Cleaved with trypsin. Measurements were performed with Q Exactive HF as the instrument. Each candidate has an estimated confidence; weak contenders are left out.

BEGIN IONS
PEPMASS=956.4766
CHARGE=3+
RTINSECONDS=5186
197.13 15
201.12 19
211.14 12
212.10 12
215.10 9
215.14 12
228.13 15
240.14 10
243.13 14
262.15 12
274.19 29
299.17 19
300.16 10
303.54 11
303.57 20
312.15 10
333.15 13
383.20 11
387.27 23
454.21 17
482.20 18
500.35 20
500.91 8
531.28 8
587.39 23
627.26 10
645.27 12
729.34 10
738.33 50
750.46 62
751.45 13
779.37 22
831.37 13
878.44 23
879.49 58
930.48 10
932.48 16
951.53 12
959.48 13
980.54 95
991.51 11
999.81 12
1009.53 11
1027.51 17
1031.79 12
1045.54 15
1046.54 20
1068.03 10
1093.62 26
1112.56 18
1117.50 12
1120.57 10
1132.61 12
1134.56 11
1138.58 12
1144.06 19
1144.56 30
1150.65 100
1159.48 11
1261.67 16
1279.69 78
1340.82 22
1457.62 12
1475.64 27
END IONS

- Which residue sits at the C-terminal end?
  R, arginine.

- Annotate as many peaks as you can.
  y2+ +VR (274.19) | y3+ +L (387.27) | y4+ +L (500.35) | y5+ +S (587.39) | y6+ +Y (750.46) | y7+ +E (879.49) | y8+ +T (980.54) | y9+ +L (1093.62) | y10+ +G (1150.65) | y11+ +E (1279.69) | b5+ (482.20) | b6+ +Y (645.27) | b14+ (1475.64) | y11-H2O+ (1261.67) | y18-NH3++ (1009.53) | b6-H2O+ (627.26) | b11-H2O+ (1159.48) | b14-H2O+ (1457.62) | a5+ (454.21) | internal-TI-H2O (197.13) | internal-SL (201.12) | internal-TI (215.14) | internal-IN (228.13) | internal-IE (243.13) | internal-INA (299.17) | internal-IEG (300.16)

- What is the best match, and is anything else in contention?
  - YGGGFYSTQDTINAIEGLTEYSLLVR - secure

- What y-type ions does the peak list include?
  y2, y3, y4, y5, y6, y7, y8, y9, y10 and y11.

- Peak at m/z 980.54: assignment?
  The m/z 980.54 peak is y8+, meaning the last 8 residues (TEYSLLVR), charge 1+.